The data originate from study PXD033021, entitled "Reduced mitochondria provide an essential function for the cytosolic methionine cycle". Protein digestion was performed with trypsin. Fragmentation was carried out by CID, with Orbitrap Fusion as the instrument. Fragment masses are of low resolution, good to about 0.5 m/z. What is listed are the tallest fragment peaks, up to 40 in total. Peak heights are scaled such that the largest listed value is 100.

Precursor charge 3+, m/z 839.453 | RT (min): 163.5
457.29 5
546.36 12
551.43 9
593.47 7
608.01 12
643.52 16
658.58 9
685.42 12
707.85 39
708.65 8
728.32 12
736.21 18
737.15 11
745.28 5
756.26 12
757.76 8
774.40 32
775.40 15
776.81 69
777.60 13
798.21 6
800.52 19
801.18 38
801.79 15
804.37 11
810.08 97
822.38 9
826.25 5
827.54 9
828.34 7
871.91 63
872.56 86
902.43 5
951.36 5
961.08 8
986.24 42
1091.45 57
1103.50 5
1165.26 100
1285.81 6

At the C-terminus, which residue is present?
Alanine, A.

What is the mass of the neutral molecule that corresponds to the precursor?
2515.337 Da [(m/z − 1.00728) × 3].

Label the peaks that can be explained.
546.36,y5
774.40,y7 +PM
593.47,b3 +(+229.16)-HLL
804.37,b5 +PN
551.43,b8 2+ +PAE
608.01,b9 2+ +L
1285.81,b10 +A
643.52,b10 2+
707.85,b11 2+ +E
736.21,b12 2+ +G
801.18,b13 2+ +E
871.91,b15 2+ +AA
986.24,b17 2+ +PM
1091.45,b19 2+ +PL
756.26,y7-H2O
827.54,b14-H2O 2+ or y8-H2O
775.40,y7 iso1

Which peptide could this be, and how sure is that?
(+229.16)-HLLPNPAELAEGEAAPMPLFVA
Confidence: secure, 99%

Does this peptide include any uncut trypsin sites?
Missed cleavages: none.